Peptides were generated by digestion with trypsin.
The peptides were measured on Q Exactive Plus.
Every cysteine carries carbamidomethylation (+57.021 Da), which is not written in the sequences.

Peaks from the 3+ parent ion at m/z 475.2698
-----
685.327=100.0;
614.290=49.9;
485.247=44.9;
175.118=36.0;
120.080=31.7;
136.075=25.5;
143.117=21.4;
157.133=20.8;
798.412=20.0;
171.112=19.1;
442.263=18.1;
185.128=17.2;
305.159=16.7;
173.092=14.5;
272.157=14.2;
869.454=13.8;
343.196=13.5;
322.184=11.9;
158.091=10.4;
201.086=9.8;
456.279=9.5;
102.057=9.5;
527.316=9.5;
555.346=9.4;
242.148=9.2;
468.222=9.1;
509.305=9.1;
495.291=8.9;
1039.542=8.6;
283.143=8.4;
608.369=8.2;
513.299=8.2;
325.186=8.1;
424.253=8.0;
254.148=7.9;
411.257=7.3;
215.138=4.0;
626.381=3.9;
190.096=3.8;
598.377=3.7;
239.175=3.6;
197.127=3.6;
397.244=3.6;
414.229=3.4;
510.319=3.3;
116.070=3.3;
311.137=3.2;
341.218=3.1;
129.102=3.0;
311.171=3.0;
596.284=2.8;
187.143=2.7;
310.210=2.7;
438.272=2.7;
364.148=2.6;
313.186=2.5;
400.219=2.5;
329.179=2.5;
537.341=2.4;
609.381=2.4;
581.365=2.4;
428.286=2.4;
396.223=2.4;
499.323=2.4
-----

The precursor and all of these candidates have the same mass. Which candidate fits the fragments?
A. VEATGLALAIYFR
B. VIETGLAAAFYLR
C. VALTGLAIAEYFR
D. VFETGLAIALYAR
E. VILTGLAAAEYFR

C
Number of matched b and y ions: 3 for A, 1 for B, 12 for C, 1 for D and 5 for E.

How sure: confident, 98%
Fragment annotation:
* 120.08 = imm(F)
* 136.08 = imm(Y)
* 143.12 = a2
* 157.13 = int. AL-CO
* 158.09 = y1-NH3
* 171.11 = b2
* 173.09 = int. AE-CO
* 175.12 = y1
* 185.13 = int. AL
* 187.14 = int. LT-CO
* 197.13 = int. LT-H2O
* 201.09 = int. AE
* 215.14 = int. LT
* 242.15 = int. GLA
* 254.15 = int. LTG-H2O
* 272.16 = int. LTG
* 283.14 = int. YF-CO
* 305.16 = y2-NH3
* 311.14 = int. YF
* 322.18 = y2
* 343.20 = int. ALTG
* 364.15 = int. AEY
* 424.25 = b5-H2O
* 442.26 = b5
* 468.22 = y3-NH3
* 485.25 = y3
* 537.34 = b6-H2O
* 555.35 = b6
* 596.28 = y4-H2O
* 608.37 = b7-H2O
* 614.29 = y4
* 626.38 = b7
* 685.33 = y5
* 798.41 = y6
* 869.45 = y7
* 1039.54 = y9